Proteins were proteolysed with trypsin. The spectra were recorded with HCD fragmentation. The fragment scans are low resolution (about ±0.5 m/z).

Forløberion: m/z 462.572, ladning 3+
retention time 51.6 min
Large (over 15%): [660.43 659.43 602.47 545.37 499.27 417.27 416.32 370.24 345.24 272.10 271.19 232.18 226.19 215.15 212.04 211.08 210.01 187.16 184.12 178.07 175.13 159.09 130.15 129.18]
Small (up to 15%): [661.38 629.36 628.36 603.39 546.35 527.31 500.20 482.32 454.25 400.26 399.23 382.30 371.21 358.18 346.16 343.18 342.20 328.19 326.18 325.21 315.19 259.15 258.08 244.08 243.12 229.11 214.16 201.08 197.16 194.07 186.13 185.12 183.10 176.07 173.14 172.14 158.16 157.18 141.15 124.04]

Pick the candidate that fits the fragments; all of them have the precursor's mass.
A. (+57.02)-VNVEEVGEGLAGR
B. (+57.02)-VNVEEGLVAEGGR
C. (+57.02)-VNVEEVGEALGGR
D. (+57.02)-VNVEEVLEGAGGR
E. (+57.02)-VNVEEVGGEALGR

Choice E, (+57.02)-VNVEEVGGEALGR. The b and y ions that match come to 10 for A, 8 for B, 9 for C, 10 for D and 13 for E.

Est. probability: 0.90
Matched peaks:
271.19 b2
416.32 y4
129.18 a1
659.43 y7
345.24 y3
370.24 b3
232.18 y2
660.43 y7 iso1
175.13 y1
417.27 y4 iso1
215.15 y2-17
499.27 b4
602.47 y6
545.37 y5
158.16 y1-17
628.36 b5
371.21 b3 iso1
214.16 y2-18
157.18 b1
527.31 y5-18
173.14 y3^2
500.20 b4 iso1
342.20 a3
629.36 b5 iso1
546.35 y5 iso1
243.12 a2
399.23 y4-17
603.39 y6 iso1
482.32 b4-17